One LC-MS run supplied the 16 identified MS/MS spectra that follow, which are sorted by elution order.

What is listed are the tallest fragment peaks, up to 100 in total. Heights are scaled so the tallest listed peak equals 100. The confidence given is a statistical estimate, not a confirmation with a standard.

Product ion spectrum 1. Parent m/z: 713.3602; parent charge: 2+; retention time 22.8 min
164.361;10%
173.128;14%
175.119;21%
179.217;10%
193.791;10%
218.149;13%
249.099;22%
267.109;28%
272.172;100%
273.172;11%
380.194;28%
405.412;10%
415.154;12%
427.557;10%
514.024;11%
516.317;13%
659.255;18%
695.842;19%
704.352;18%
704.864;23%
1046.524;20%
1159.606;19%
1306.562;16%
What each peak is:
218.149  y2
249.099  b2-H2O
267.109  b2
380.194  b3
704.352  precursor-H2O++
1046.524  y9
1159.606  y10
Peptide matches: {"EHLAQHEVYTAK": "90%"}

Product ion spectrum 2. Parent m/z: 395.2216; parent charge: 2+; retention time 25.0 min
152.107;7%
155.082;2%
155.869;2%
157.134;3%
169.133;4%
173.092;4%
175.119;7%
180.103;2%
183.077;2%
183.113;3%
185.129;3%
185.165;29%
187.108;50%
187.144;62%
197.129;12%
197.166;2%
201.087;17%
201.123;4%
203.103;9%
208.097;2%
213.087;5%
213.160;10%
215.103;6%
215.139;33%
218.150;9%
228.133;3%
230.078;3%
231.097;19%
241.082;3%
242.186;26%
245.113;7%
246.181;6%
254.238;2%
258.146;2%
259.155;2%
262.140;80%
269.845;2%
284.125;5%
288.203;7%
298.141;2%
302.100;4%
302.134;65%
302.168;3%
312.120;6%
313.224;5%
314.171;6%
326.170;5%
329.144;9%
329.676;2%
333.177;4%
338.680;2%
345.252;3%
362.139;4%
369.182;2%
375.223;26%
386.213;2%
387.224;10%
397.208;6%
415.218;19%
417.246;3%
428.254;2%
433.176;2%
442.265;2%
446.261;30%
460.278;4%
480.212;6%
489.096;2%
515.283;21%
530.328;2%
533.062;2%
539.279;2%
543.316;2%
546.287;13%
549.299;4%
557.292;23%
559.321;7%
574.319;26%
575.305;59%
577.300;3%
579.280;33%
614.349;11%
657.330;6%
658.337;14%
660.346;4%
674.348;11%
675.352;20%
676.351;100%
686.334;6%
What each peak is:
157.134  AL-CO internal
173.092  EA-CO internal
183.077  EA-H2O internal
185.129  AL internal
187.144  a2
197.129  b2-H2O
201.087  EA internal
203.103  TE-CO internal
213.087  TE-H2O internal
215.139  b2
231.097  TE internal
242.186  LK internal
245.113  y2-NH3
262.140  y2
284.125  TEA-H2O internal
302.134  TEA internal
313.224  ALK internal
314.171  EAL internal
326.170  b3-H2O
329.676  y6-H2O++
338.680  y6++
375.223  y3
386.213  precursor-H2O++
387.224  a4
397.208  b4-H2O
415.218  b4
428.254  y4-H2O
442.265  EALK internal
446.261  y4
557.292  y5-H2O
575.305  y5
658.337  y6-H2O
676.351  y6
Peptide matches: {"ITEALKD": "99%"}

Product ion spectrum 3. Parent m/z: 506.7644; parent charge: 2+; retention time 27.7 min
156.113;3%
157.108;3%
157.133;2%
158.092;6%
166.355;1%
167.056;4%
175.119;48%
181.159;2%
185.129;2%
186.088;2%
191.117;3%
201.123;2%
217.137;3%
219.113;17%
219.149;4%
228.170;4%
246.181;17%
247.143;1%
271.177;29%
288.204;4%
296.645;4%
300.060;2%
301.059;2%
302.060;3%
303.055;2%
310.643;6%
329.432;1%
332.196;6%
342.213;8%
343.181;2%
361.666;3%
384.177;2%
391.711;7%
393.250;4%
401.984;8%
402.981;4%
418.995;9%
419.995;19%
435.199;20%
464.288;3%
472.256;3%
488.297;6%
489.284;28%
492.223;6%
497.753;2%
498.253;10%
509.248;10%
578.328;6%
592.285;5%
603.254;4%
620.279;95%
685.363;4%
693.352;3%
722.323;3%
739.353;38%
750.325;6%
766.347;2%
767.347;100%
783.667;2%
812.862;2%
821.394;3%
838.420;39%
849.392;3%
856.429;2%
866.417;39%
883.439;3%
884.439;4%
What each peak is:
158.092  GQ-CO internal
186.088  GQ internal
219.149  FV-CO internal
228.170  y2-H2O
246.181  y2
247.143  FV internal
310.643  b5++
384.177  b6++
393.250  y3
435.199  b3
492.223  b4
498.253  precursor-NH3++
578.328  y5
592.285  a5
603.254  b5-NH3
620.279  b5
693.352  y6
739.353  a6
750.325  b6-NH3
767.347  b6
838.420  a7
849.392  b7-NH3
866.417  b7
Peptide matches: {"RYDGQFVK": "99%"}

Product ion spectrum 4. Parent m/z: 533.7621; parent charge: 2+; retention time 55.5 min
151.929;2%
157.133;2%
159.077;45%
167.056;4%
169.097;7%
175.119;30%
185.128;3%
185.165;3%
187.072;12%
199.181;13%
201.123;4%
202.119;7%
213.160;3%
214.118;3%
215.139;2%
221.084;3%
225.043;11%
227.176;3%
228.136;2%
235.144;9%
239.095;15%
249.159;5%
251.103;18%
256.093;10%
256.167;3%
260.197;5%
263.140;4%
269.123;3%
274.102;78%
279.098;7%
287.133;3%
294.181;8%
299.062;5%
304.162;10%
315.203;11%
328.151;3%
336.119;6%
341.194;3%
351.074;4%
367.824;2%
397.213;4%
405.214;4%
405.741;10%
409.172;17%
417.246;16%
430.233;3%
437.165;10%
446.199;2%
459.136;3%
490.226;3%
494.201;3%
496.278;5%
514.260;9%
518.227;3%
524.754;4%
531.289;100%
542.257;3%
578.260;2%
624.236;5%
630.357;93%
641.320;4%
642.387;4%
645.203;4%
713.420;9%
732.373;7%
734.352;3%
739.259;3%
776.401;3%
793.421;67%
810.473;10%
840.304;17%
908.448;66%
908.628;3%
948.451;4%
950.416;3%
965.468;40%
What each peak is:
159.077  b2
175.119  y1
214.118  VN internal
228.136  NL internal
235.144  YV-CO internal
251.103  DY-CO internal
256.093  b3-H2O
263.140  YV internal
274.102  b3
279.098  DY internal
287.133  y2-NH3
304.162  y2
336.119  GDY internal
397.213  y6++
409.172  a4
417.246  y3
437.165  b4
514.260  y4-NH3
518.227  b5-H2O
524.754  precursor-H2O++
531.289  y4
630.357  y5
776.401  y6-NH3
793.421  y6
908.448  y7
948.451  y8-NH3
965.468  y8
Peptide matches: {"TGDYVNLER": "99%"}

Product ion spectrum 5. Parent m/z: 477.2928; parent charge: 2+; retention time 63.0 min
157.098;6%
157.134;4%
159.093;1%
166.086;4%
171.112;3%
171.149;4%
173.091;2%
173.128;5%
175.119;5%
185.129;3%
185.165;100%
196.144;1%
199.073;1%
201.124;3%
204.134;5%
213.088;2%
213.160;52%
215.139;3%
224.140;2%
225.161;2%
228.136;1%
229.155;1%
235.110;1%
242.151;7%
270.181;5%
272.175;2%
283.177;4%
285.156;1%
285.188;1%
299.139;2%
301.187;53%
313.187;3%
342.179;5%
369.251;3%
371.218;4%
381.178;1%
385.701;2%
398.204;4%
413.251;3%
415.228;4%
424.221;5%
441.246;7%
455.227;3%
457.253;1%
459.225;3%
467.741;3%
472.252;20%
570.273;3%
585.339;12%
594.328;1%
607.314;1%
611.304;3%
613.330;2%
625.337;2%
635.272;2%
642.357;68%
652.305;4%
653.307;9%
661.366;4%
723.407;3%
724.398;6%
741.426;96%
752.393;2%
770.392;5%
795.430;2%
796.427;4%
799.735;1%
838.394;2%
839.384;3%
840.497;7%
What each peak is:
157.098  VG internal
171.112  GL internal
185.165  a2
204.134  y2
213.160  b2
228.136  GLG internal
270.181  VGL internal
283.177  y3-H2O
285.156  LGN internal
301.187  y3
342.179  GLGN internal
369.251  b4
371.218  y8++
398.204  y4-NH3
415.228  y4
455.227  y5-NH3
472.252  y5
585.339  y6
625.337  y7-NH3
642.357  y7
724.398  y8-NH3
741.426  y8
840.497  y9
Peptide matches: {"LVVGLGNPGK": "99%"}

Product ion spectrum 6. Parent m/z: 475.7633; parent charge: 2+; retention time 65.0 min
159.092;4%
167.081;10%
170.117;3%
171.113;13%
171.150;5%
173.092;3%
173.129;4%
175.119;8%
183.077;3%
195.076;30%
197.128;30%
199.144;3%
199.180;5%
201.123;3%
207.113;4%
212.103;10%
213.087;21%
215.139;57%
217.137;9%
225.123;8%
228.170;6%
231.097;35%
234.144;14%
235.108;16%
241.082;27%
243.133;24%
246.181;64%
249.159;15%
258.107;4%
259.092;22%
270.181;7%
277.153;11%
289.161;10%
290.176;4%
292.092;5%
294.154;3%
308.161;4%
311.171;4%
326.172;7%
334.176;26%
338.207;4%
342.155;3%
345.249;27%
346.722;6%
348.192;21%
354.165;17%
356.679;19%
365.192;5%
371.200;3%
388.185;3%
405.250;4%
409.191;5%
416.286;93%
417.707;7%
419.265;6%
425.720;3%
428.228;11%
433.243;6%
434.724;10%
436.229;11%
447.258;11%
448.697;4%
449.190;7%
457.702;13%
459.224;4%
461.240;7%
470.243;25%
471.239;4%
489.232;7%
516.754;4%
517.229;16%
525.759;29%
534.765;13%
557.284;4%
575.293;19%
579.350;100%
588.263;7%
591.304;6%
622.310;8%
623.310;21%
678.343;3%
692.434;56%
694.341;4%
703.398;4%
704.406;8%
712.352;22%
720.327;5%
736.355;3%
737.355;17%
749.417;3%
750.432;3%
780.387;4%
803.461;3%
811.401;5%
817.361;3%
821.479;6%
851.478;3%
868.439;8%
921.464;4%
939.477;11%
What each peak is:
228.170  y2-H2O
231.097  a2
241.082  b2-H2O
246.181  y2
259.092  b2
270.181  AVV internal
290.176  y5++
334.176  YAV internal
338.207  y6-NH3++
345.249  y3
346.722  y6++
348.192  LYA internal
354.165  b3-H2O
416.286  y4
433.243  YAVV internal
447.258  LYAV internal
517.229  b4-H2O
579.350  y5
588.263  b5-H2O
692.434  y6
803.461  y7-H2O
821.479  y7
Peptide matches: {"EELYAVVK": "99%"}

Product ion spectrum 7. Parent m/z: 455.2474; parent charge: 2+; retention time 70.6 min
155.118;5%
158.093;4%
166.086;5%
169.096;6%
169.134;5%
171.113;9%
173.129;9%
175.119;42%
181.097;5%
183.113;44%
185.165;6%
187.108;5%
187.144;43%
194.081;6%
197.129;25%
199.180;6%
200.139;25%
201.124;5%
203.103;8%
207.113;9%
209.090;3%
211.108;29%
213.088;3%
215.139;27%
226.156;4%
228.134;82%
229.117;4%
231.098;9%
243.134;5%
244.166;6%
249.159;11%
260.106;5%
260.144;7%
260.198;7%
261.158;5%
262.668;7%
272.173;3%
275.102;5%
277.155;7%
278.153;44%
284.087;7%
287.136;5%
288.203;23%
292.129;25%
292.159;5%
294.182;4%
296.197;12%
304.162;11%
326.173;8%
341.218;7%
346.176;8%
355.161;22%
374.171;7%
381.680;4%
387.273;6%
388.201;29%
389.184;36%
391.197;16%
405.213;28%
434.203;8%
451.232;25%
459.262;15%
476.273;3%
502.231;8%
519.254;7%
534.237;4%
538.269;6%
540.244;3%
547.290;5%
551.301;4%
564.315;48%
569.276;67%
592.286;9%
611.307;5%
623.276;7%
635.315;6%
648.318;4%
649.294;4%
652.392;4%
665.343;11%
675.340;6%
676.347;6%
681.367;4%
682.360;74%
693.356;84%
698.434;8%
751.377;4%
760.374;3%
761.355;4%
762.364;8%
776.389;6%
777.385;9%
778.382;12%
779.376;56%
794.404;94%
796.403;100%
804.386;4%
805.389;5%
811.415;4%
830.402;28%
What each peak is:
200.139  a2
211.108  b2-NH3
228.134  b2
260.144  y2-H2O
278.153  y2
341.218  b3
388.201  y3-H2O
389.184  y3-NH3
391.197  NLY internal
405.213  LYQ internal
519.254  NLYQ internal
569.276  y4
682.360  y5
779.376  y6-NH3
796.403  y6
Peptide matches: {"LNLYQMK": "99%"}
Probably co-isolated: ITELFER (2+), giving y1 175.119, b2 215.139, y2 304.162, y3 451.232, y4 564.315, y5 693.356, y6 794.404

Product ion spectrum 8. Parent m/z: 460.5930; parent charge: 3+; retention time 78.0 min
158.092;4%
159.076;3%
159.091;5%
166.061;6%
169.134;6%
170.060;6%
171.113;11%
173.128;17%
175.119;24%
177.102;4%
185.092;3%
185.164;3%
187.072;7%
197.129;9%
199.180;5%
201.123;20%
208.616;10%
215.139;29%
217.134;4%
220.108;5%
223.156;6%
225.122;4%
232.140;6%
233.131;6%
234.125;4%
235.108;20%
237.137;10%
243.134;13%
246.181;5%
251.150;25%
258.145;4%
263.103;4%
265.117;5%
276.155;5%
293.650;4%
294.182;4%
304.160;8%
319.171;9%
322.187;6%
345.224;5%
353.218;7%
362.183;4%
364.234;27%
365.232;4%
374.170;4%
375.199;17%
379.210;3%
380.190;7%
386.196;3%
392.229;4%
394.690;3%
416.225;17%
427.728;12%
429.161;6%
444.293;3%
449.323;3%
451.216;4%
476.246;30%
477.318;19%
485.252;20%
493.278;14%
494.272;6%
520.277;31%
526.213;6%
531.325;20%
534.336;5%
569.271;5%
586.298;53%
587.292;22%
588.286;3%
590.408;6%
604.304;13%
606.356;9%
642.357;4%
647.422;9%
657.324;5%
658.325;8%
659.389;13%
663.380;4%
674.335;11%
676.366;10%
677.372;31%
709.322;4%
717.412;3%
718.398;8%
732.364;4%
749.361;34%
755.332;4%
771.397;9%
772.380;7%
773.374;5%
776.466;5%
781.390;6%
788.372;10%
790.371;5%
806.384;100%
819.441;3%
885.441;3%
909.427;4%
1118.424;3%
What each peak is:
158.092  y1-NH3
175.119  y1
223.156  a2
251.150  b2
293.650  y5-H2O++
304.160  y2
364.234  b3
375.199  y3
449.323  a4
476.246  y4
477.318  b4
586.298  y5-H2O
590.408  b5
604.304  y5
647.422  b6
776.466  b7
790.371  y7
885.441  y8-H2O
Peptide matches: {"LHLLIGEQTAER": "99%"}

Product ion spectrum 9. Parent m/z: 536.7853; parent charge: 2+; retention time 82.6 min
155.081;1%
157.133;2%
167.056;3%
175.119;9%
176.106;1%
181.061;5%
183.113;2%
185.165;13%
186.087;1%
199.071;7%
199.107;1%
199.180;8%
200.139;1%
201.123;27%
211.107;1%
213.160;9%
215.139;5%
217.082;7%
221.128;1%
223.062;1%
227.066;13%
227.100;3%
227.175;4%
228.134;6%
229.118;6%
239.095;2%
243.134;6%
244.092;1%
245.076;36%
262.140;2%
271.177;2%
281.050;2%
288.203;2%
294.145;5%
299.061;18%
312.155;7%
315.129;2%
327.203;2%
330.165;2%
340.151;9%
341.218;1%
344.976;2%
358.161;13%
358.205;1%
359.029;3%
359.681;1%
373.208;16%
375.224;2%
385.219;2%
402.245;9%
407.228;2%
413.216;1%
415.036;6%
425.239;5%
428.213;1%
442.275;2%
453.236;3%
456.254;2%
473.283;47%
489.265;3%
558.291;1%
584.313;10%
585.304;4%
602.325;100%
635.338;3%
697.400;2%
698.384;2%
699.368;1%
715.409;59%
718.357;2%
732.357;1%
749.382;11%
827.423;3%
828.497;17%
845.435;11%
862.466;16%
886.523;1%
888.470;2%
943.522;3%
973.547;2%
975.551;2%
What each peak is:
175.119  y1
186.087  AN internal
199.180  LL-CO internal
200.139  NI-CO internal
201.123  DL-CO internal
215.139  LE-CO internal
217.082  a2
227.066  b2-H2O
227.175  LL internal
228.134  NI internal
229.118  DL internal
243.134  LE internal
245.076  b2
271.177  y2-NH3
288.203  y2
315.129  EAN internal
330.165  a3
340.151  b3-H2O
358.161  b3
358.205  y6++
385.219  y3-NH3
402.245  y3
428.213  LEAN internal
453.236  b4-H2O
456.254  y4-NH3
473.283  y4
584.313  y5-H2O
585.304  y5-NH3
602.325  y5
697.400  y6-H2O
698.384  y6-NH3
715.409  y6
828.497  y7
943.522  y8
Peptide matches: {"EDLLEANIR": "99%"}

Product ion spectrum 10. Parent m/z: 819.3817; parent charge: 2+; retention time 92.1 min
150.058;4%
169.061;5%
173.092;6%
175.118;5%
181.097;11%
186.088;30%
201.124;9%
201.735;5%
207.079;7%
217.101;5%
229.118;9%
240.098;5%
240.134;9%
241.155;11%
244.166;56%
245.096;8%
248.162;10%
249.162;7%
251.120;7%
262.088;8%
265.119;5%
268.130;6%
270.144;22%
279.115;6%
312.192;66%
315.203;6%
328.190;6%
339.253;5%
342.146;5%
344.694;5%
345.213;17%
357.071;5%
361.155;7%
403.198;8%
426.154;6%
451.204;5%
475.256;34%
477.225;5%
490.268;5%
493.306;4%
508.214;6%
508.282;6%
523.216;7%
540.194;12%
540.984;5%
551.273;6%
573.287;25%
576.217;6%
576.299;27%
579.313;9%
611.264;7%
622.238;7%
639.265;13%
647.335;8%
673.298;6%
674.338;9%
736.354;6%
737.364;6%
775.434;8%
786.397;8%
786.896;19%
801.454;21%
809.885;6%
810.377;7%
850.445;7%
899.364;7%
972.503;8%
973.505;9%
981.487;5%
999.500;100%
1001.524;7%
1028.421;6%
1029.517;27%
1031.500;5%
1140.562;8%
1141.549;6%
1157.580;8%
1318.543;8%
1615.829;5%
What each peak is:
201.124  y2-NH3
251.120  a2
279.115  b2
361.155  M[Oxidation]NV internal
426.154  b3
540.194  b4
573.287  y5
622.238  b5-NH3
639.265  b5
674.338  y6
810.377  precursor-H2O++
981.487  y9-H2O
999.500  y9
Peptide matches: {"MFM[Oxidation]NVPEVTPEEAK": "85%"}

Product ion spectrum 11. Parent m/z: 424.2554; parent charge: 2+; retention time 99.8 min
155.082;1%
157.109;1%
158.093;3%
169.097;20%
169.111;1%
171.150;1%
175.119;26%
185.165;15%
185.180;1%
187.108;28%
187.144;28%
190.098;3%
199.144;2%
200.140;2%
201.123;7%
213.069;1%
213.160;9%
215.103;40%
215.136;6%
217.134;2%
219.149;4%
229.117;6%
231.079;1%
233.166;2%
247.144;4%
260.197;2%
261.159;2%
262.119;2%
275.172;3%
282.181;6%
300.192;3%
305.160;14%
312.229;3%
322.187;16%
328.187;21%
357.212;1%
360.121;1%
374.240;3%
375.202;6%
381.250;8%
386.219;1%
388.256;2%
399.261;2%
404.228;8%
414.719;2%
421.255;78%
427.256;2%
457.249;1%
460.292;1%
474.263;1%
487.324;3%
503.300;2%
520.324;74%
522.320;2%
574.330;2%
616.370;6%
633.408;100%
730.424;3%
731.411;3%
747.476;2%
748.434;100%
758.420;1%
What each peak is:
157.109  y1-H2O
158.093  y1-NH3
171.150  VV-CO internal
175.119  y1
185.165  LV-CO internal
187.108  a2
199.144  VV internal
201.123  DL-CO internal
213.160  LV internal
215.103  b2
219.149  VF-CO internal
229.117  DL internal
247.144  VF internal
300.192  a3
305.160  y2-NH3
312.229  LVV internal
322.187  y2
328.187  b3
399.261  a4
404.228  y3-NH3
421.255  y3
427.256  b4
503.300  y4-NH3
520.324  y4
633.408  y5
730.424  y6-H2O
731.411  y6-NH3
748.434  y6
Peptide matches: {"VDLVVFR": "99%"}

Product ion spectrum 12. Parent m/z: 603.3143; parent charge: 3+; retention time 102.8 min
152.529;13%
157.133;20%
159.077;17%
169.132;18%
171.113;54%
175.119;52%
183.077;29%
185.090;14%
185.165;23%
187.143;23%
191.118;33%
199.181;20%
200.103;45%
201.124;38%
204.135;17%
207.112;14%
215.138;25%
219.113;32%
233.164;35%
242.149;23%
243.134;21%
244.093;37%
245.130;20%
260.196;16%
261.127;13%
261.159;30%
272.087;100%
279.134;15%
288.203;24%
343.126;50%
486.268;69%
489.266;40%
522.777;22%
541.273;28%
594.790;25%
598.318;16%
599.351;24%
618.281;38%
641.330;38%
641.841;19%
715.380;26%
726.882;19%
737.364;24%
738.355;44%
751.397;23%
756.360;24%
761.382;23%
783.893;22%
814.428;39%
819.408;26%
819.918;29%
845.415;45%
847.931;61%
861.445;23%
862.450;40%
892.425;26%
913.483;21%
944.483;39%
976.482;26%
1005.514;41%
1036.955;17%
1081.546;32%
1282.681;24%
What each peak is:
171.113  b2
175.119  y1
242.149  b3
244.093  GAD internal
541.273  y10++
618.281  y6
641.330  y12++
715.380  b15-H2O++
783.893  y15++
819.408  y16++
845.415  y8
847.931  y17++
944.483  y9
1081.546  y10
Peptide matches: {"LGADAVSIHVNIGAEGER": "99%"}

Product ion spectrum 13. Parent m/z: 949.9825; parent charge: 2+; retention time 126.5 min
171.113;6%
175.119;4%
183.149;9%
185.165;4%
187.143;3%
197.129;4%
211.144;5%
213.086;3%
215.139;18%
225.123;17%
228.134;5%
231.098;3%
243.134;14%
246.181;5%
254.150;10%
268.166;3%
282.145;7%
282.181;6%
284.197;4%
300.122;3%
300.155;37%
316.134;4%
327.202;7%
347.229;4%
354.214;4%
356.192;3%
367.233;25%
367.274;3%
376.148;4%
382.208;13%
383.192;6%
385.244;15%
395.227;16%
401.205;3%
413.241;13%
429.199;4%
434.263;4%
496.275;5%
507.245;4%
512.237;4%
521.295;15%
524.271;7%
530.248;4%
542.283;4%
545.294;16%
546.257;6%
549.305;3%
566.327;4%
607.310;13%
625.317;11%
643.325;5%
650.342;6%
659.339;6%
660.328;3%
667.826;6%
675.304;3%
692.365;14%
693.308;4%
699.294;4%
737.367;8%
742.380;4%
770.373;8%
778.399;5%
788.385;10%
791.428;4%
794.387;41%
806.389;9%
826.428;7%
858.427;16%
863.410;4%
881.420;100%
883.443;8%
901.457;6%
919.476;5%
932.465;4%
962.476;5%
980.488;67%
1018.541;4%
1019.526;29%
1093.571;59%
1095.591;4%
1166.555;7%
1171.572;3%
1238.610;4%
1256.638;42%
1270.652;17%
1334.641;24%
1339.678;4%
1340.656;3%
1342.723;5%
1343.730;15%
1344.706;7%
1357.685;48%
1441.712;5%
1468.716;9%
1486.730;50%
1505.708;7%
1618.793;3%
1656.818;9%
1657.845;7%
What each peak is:
171.113  LG internal
213.086  ET-H2O internal
215.139  a2
225.123  b2-H2O
231.098  ET internal
243.134  b2
246.181  y2
282.145  b3-H2O
284.197  LGI internal
300.155  b3
347.229  y3
385.244  a4
395.227  b4-H2O
401.205  GIET internal
413.241  b4
434.263  y4
507.245  IETY internal
521.295  y5
524.271  b5-H2O
542.283  b5
625.317  b6-H2O
643.325  b6
650.342  y6
737.367  y7
778.399  a7
788.385  b7-H2O
794.387  y8
806.389  b7
863.410  y9-H2O
881.420  y9
901.457  b8-H2O
919.476  b8
962.476  y10-H2O
980.488  y10
1018.541  b9
1093.571  y11
1238.610  y12-H2O
1256.638  y12
1339.678  y13-H2O
1340.656  y13-NH3
1357.685  y13
1468.716  y14-H2O
1486.730  y14
1656.818  y16
Peptide matches: {"ELGIETYLVSGSESSTVK": "99%"}
Probably co-isolated: LAPIGNPAM[Oxidation]PMVFPDSVK (2+), giving b3 282.181, y5 545.294, b6 566.327, y6 692.365, y7 791.428, y9 1019.526, y10 1166.555, y12 1334.641, y14 1505.708, y15 1618.793

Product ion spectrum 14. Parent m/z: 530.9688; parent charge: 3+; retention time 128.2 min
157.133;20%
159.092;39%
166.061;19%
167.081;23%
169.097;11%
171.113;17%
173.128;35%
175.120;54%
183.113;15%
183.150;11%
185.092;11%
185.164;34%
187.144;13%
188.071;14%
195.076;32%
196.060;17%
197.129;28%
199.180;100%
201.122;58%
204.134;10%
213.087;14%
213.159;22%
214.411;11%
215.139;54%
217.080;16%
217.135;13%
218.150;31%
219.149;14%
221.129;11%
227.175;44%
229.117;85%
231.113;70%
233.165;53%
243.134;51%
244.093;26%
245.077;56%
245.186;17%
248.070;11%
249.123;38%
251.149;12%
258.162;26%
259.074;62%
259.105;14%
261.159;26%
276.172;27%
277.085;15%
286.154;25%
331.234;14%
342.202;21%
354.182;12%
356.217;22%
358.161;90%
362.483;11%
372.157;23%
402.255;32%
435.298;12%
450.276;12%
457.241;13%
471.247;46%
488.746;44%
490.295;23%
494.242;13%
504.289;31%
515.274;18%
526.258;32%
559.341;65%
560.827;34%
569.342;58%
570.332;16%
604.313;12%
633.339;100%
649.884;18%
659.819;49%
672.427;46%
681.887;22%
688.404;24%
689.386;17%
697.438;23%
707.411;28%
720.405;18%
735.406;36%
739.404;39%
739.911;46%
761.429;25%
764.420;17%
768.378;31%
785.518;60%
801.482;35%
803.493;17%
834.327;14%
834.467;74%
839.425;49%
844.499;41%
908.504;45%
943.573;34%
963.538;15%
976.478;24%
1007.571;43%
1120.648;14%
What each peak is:
175.120  y1
201.122  a2
229.117  b2
356.217  EII internal
358.161  b3
471.247  b4
504.289  y8++
560.827  y9++
569.342  y5-CH4SO
633.339  y5
681.887  y11++
697.438  y6-CH4SO
707.411  y12-CH4SO++
739.404  y12++
739.911  y12++ M+1
761.429  y6
844.499  y7-CH4SO
908.504  y7
943.573  y8-CH4SO
1007.571  y8
1120.648  y9
Peptide matches: {"IDEIIVFKPLTM[Oxidation]R": "99%"}
Probably co-isolated: EM[Oxidation]LIDILAK (2+), giving y2 218.150, b2 277.085, y3 331.234, y5 559.341, y6 672.427, y7 785.518

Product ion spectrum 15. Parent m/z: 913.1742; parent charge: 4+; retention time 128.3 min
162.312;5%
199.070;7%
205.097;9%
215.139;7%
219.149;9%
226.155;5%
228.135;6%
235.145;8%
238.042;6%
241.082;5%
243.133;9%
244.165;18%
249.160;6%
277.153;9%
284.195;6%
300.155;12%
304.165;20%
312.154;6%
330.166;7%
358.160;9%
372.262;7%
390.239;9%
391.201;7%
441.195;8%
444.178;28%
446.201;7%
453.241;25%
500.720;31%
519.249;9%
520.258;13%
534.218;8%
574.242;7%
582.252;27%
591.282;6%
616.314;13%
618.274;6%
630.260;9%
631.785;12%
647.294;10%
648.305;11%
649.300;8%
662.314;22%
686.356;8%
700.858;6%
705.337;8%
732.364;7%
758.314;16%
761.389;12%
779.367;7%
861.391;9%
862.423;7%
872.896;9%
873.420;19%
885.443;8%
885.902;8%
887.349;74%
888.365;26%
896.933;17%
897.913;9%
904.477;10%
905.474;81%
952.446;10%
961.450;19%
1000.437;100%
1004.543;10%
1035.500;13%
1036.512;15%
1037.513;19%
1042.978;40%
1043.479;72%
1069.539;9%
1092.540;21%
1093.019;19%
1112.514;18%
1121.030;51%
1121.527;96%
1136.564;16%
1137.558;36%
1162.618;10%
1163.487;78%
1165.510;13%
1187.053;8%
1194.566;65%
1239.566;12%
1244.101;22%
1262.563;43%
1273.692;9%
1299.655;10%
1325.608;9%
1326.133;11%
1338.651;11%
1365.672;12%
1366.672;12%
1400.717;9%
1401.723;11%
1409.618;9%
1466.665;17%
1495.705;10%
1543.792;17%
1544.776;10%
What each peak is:
205.097  FG internal
215.139  EL-CO internal
226.155  y2-H2O
243.133  EL internal
244.165  y2
249.160  LY-CO internal
277.153  LY internal
304.165  VFG internal
372.262  y3
444.178  b7++
453.241  y8++
500.720  b8++
534.218  PSGYE internal
582.252  b9++
630.260  b5
631.785  b10++
662.314  PSGYEK internal
700.858  y13++
758.314  b6
887.349  b7
896.933  y16++
905.474  y8
952.446  y17-H2O++
961.450  y17++
1000.437  b8
1004.543  y9
1042.978  y18++
1043.479  y18++ M+1
1112.514  y20-NH3++
1121.030  y20++
1121.527  y20++ M+1
1162.618  y11
1163.487  b9
1194.566  y21++
1244.101  y22++
1262.563  b10
1299.655  y12
1325.608  y23++
1400.717  y13
1401.723  y13 M+1
1409.618  b11
1466.665  b12
Peptide matches: {"HFDTEQELYVFGVYENYDTHASVPSGYEKPK": "99%"}

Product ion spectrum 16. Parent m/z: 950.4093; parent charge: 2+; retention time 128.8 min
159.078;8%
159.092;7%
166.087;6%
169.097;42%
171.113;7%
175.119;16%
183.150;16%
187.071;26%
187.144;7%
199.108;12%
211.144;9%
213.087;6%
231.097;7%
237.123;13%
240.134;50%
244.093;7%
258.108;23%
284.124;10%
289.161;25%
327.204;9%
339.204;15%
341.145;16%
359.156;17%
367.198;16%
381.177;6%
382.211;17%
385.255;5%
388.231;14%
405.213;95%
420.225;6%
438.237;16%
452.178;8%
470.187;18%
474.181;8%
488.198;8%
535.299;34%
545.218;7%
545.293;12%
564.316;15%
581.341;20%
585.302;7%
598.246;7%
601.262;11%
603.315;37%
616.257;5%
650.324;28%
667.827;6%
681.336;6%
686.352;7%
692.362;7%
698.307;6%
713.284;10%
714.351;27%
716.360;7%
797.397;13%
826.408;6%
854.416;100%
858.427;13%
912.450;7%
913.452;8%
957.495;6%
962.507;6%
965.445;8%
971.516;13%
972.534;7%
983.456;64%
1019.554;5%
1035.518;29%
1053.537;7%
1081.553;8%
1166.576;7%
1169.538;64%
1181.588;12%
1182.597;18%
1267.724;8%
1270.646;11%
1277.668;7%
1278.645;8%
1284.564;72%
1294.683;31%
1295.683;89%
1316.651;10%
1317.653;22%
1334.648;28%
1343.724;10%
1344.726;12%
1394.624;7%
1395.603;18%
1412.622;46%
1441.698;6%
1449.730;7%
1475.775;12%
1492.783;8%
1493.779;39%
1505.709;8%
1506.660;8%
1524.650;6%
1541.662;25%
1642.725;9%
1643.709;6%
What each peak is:
159.078  a2
159.092  imm W
175.119  y1
187.071  b2
213.087  TE-H2O internal
231.097  TE internal
244.093  QD internal
258.108  b3
289.161  y2
341.145  b4-H2O
359.156  b4
388.231  y3
470.187  b5-H2O
474.181  TEQD internal
488.198  b5
535.299  y4
598.246  b6-H2O
616.257  b6
650.324  y5
698.307  y11-NH3++
797.397  y6
854.416  y7
965.445  y8-H2O
983.456  y8
1169.538  y9
1284.564  y10
1394.624  y11-H2O
1395.603  y11-NH3
1412.622  y11
1524.650  y12-NH3
1541.662  y12
1642.725  y13
Peptide matches: {"GEATEQDWEGFDFVNR": "99%"}
Probably co-isolated: LAPIGNPAMPM[Oxidation]VFPDSVK (2+), giving y5 545.293, y6 692.362, b10 962.507, y9 1035.518, y12 1334.648, y14 1505.709

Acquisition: The sample is from Aquifex aeolicus. Conditions of this sample: strain: VF5; material: cells; medium: SME mineral medium with thiosulfate under H2/CO2; time: late exponential phase; extract: total protein extract (5% SDS), S-Trap digestion. Proteins were cut into peptides with trypsin. Mass spectrometer Q Exactive, fragmentation HCD.